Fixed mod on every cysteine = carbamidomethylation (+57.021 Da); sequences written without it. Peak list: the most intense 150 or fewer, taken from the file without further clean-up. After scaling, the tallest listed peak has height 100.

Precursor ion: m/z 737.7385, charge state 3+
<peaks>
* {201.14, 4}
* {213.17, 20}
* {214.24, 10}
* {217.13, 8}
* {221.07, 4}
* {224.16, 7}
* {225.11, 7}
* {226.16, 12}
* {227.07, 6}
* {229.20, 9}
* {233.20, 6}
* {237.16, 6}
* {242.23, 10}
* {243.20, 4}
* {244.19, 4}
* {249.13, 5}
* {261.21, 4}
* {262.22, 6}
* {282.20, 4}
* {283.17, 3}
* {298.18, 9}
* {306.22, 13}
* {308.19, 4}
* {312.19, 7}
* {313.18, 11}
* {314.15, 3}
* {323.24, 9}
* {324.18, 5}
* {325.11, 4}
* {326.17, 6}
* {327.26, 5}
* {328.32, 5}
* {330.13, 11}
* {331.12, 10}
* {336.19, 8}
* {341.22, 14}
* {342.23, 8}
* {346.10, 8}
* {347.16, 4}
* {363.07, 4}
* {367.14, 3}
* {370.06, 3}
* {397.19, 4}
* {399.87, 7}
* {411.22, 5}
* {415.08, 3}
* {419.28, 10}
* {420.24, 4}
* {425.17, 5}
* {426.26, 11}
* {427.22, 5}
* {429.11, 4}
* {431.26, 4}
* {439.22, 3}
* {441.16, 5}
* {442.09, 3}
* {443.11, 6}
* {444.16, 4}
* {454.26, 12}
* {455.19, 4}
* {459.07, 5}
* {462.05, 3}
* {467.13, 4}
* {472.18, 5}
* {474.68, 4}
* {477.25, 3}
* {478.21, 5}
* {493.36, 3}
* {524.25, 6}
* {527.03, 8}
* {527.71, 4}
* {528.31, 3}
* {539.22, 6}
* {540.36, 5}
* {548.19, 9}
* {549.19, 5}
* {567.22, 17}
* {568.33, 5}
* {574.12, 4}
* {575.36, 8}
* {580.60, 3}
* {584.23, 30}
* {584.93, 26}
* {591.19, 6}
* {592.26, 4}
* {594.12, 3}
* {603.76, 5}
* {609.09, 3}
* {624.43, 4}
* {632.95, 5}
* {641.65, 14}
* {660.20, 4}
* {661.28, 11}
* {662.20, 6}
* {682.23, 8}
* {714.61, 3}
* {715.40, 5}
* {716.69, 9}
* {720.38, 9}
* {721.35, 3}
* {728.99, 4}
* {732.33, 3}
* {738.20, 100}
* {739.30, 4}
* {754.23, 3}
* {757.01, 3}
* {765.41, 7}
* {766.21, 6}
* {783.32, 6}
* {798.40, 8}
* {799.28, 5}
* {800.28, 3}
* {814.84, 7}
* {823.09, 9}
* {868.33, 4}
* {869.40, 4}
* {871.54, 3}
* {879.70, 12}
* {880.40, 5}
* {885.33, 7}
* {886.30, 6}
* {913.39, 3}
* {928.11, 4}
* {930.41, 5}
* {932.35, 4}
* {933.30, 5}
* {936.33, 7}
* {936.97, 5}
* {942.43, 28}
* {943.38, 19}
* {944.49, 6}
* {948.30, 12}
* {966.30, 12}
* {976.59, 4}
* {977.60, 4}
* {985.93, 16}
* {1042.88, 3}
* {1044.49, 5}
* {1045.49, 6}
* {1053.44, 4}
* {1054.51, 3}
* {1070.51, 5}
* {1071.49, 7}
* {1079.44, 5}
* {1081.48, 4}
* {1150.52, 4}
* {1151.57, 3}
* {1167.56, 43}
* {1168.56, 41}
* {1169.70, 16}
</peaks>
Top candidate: KIVILDTFNPQGSHLEIMR
Conf.: 99%
Modified residues: none
Monoisotopic mass: 2210.1882 Da
Mass error: +2.5 ppm
Explained intensity: 27%
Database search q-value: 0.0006
Protein match: Uncharacterized protein YxbB (yxbB, P46326)
Position in protein: 136-154
Annotation: 1167.56 y10, 584.23 y10^2, 942.43 y8, 943.38 y8+i, 985.93 y17^2, 341.22 b3, 641.65 y11^2, 306.22 y2, 454.26 b4, 661.28 y5, 313.18 a3, 419.28 y3, 242.23 b2, 548.19 y4, 823.09 y14^2, 323.24 b3-H2O, 798.40 y6, 224.16 b2-H2O, 885.33 y7, 662.20 y5+i, 1070.51 y9, 799.28 y6+i, 1044.49 b9, 455.19 b4+i, 420.24 y3+i

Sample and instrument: Derived from Bacillus subtilis subsp. subtilis NCIB 3610 = ATCC 6051 = DSM 10. Sample conditions: strain: NCIB 3610; material: pellicle biofilm cells; time: 28 h. Proteolysis was carried out with trypsin. How were the ions fragmented? By HCD. The fragment scans are low resolution (about ±0.5 m/z).